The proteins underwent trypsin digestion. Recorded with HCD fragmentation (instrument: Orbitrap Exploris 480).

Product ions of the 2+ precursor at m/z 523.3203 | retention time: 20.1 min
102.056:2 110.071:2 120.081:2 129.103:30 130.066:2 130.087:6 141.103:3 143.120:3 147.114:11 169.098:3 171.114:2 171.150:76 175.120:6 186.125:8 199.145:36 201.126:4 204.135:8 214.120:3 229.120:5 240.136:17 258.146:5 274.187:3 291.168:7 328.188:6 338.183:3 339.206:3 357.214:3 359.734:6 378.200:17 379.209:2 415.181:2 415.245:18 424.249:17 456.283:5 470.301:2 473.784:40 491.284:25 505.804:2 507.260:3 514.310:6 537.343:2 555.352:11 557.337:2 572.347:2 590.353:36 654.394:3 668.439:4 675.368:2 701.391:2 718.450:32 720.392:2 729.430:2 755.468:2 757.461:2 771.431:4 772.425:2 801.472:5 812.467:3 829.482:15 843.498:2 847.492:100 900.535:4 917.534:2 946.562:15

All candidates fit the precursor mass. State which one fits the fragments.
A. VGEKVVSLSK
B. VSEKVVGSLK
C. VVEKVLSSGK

VVEKVLSSGK, labeled C. Matches (b and y ions) = 3 for A, 3 for B and 17 for C.

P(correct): 0.99
What each peak is: {"102.056": "immonium E", "129.103": "y1-H2O", "130.087": "y1-NH3", "147.114": "y1", "171.150": "a2", "186.125": "y2-H2O", "199.145": "b2", "201.126": "internal LS", "204.135": "y2", "229.120": "internal VE", "240.136": "internal EK-H2O", "258.146": "internal EK", "291.168": "y3", "328.188": "b3", "339.206": "internal VEK-H2O", "357.214": "internal VEK", "378.200": "y4", "415.245": "y8-H2O²⁺", "424.249": "y8²⁺", "456.283": "b4", "470.301": "internal EKVL", "473.784": "y9²⁺", "491.284": "y5", "514.310": "precursor-H2O²⁺", "537.343": "b5-H2O", "555.352": "b5", "572.347": "y6-H2O", "590.353": "y6", "668.439": "b6", "718.450": "y7", "755.468": "b7", "829.482": "y8-H2O", "847.492": "y8", "946.562": "y9"}